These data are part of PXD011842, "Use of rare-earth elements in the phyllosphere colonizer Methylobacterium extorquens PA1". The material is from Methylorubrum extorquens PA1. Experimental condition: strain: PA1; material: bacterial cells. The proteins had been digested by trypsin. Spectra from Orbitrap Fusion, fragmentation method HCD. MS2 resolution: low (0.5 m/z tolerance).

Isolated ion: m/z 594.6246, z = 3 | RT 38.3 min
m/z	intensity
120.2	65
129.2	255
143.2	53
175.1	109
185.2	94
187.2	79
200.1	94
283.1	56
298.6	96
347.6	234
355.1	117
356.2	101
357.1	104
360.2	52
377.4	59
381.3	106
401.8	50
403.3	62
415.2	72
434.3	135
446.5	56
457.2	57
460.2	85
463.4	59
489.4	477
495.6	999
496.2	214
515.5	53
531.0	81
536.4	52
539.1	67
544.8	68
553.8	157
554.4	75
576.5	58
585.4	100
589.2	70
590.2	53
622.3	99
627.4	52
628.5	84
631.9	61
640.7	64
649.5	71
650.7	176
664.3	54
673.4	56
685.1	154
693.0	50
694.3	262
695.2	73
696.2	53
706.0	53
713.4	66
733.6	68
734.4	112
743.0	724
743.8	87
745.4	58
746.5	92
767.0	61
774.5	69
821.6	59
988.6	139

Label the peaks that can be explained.
y1 +R = 175.1, y5^2+ = 347.6, y8^2+ +PAD = 489.4, y9^2+ +E = 553.8, y10^2+ +H = 622.3, y11^2+ +G = 650.7, y11^3+ = 434.3, y13^2+ +PS = 743.0, y13^3+ = 495.6, b6 = 539.1, b8^2+ +HE = 403.3, y5 or y12^2+ = 694.3

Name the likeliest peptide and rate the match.
(-17.03)-QSVPSGHEPADYVTRR
Conf.: 0.99
Competing matches: none found

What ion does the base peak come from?
mz=495.6; ion=y13^3+; description=the last 13 residues (PSGHEPADYVTRR), charge 3+

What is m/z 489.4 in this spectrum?
The annotation at m/z 489.4 is y8^2+, which stands for the last 8 residues (PADYVTRR), charge 2+.

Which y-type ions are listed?
y1, y5, y8, y9, y10, y11 and y13.

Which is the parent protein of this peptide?
S9 family peptidase (KEC54_02070, A0AAX3WHZ9), residues 434 to 449; it is shared, with other genes numbering 1.